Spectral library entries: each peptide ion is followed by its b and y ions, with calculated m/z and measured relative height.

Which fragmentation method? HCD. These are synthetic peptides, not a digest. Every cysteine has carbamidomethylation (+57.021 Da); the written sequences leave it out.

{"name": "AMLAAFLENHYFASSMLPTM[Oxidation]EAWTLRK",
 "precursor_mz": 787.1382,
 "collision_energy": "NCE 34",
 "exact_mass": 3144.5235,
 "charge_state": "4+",
 "mz": [147.113,203.085,235.147,303.214,316.169,387.206,452.256,458.243,517.346,525.774,576.298,605.312,624.824,681.366,703.425,774.462,869.437,903.505,942.971,1024.503,1025.503,1050.540,1098.540,1151.588,1248.641],
 "height": [29,100,9,9,54,24,6,14,27,6,19,12,88,19,36,35,9,34,6,26,22,22,7,21,92],
 "ann": ["y1","b2","y5(3+)","y2","b3","b4","y7(2+)","b5","y4","y8(2+)","y9(2+)","b6","y10(2+)","y11(2+)","y5","y6","y15(2+)","y7","y16(2+)","y17(2+)","y26(3+)","y8","b10","y9","y10"]}

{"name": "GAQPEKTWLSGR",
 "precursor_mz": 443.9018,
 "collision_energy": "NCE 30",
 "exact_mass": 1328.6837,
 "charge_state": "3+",
 "mz": [129.066,160.090,175.119,216.632,232.140,257.124,309.672,319.172,354.177,360.195,424.243,432.257,488.764,537.291,601.320,618.336,712.362,719.383,847.478,976.521],
 "height": [43,1,12,2,8,11,1,65,1,1,27,58,8,100,1,51,3,78,43,22],
 "ann": ["b2","y3(2+)","y1","y4(2+)","y2","b3","y5(2+)","y3","b4","y6(2+)","y7(2+)","y4","y8(2+)","y9(2+)","y10(2+)","y5","b7","y6","y7","y8"]}

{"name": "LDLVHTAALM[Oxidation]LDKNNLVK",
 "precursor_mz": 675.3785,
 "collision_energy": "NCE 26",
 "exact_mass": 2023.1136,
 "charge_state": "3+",
 "mz": [147.113,229.118,246.181,342.202,358.227,415.740,441.271,467.771,472.282,541.289,545.800,578.330,587.351,602.342,637.860,655.345,673.379,679.377,715.446,719.392,723.903,750.414,776.414,792.432,821.452,830.473,833.435,841.967,889.977,898.509,934.536,939.511,943.557,956.022,1081.571,1090.593,1194.655,1309.682],
 "height": [18,16,8,37,5,1,8,1,3,6,4,16,3,3,4,1,13,6,5,3,36,3,4,100,9,8,19,24,10,12,8,8,9,7,5,3,1,2],
 "ann": ["y1","b2","y2","b3","y6(2+)","y7(2+)","b4","b9(2+)","y8(2+)","b10(2+)","y9(2+)","b5","y5","y10(2+)","y11(2+)","b12(2+)","y12(2+)","b6","y6","b13(2+)","y13(2+)","b7","b14(2+)","y14(2+)","b8","y7","b15(2+)","y15(2+)","b16(2+)","y16(2+)","b9","b17(2+)","y8","y17(2+)","b10","y9","b11","b12"]}

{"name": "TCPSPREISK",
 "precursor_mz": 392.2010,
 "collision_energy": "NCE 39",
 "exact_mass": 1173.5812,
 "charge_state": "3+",
 "mz": [147.113,234.145,262.086,347.229,365.216,408.732,457.259,471.229,476.271,632.373,699.324,729.425,816.457,913.510],
 "height": [39,37,18,6,16,10,14,2,3,10,4,100,81,5],
 "ann": ["y1","y2","b2","y3","y6(2+)","y7(2+)","y8(2+)","b8(2+)","y4","y5","b6","y6","y7","y8"]}

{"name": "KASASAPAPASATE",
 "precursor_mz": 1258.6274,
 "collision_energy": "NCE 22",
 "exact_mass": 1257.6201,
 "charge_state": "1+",
 "mz": [516.278,575.267,684.367,743.357,814.394,852.457,901.426,939.489,1010.527,1059.495,1111.574,1130.532],
 "height": [17,17,74,100,25,19,8,16,30,9,31,13],
 "ann": ["b6","y6","b8","y8","y9","b10","y10","b11","b12","y12","b13","y13"]}

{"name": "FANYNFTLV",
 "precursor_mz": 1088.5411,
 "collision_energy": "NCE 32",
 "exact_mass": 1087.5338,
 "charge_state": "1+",
 "mz": [219.113,231.170,332.218,333.156,496.219,610.262,757.330,858.378,971.462],
 "height": [38,8,3,100,32,43,32,13,5],
 "ann": ["b2","y2","y3","b3","b4","b5","b6","b7","b8"]}

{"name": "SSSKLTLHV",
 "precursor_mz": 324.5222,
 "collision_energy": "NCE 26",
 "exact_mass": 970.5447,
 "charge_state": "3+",
 "mz": [118.086,175.071,255.145,355.732,368.229,399.248,442.764,469.277,582.361,710.456,717.414],
 "height": [11,24,100,27,27,51,87,52,85,18,6],
 "ann": ["y1","b2","y2","y6(2+)","y3","y7(2+)","y8(2+)","y4","y5","y6","b7"]}

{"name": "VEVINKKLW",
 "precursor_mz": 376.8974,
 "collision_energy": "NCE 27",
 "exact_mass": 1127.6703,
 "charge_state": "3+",
 "mz": [205.097,229.118,318.181,344.711,401.253,450.787,515.308,574.371,688.414,801.498],
 "height": [100,13,4,4,12,14,25,4,16,11],
 "ann": ["y1","b2","y2","y5(2+)","y6(2+)","y7(2+)","y8(2+)","y4","y5","y6"]}

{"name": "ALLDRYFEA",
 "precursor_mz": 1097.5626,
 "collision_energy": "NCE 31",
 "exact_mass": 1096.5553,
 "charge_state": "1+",
 "mz": [185.128,298.213,413.239,569.341,685.330,1008.515,1026.526],
 "height": [8,7,7,42,100,52,91],
 "ann": ["b2","b3","b4","b5","y5","b8","y8"]}

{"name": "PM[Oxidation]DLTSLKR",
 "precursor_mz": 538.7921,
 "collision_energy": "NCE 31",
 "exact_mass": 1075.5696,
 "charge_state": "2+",
 "mz": [175.119,245.095,303.214,359.235,360.122,416.298,416.748,473.206,490.266,503.330,604.378,717.462,832.489,979.524],
 "height": [35,36,6,3,23,2,2,3,19,21,48,29,100,30],
 "ann": ["y1","b2","y2","y6(2+)","b3","y3","y7(2+)","b4","y8(2+)","y4","y5","y6","y7","y8"]}

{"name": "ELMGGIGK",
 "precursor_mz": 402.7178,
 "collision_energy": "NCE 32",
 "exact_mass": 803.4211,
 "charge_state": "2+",
 "mz": [147.113,204.134,243.134,281.655,317.218,374.240,431.261,562.302,675.386],
 "height": [11,66,8,4,10,17,100,56,3],
 "ann": ["y1","y2","b2","y6(2+)","y3","y4","y5","y6","y7"]}

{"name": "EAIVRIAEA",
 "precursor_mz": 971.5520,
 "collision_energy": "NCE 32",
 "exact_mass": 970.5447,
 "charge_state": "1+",
 "mz": [201.087,314.171,413.239,559.320,569.341,658.388,682.425,753.462,771.472,842.509,882.504],
 "height": [42,80,20,14,91,11,10,19,14,86,100],
 "ann": ["b2","b3","b4","y5","b5","y6","b6","b7","y7","y8","b8"]}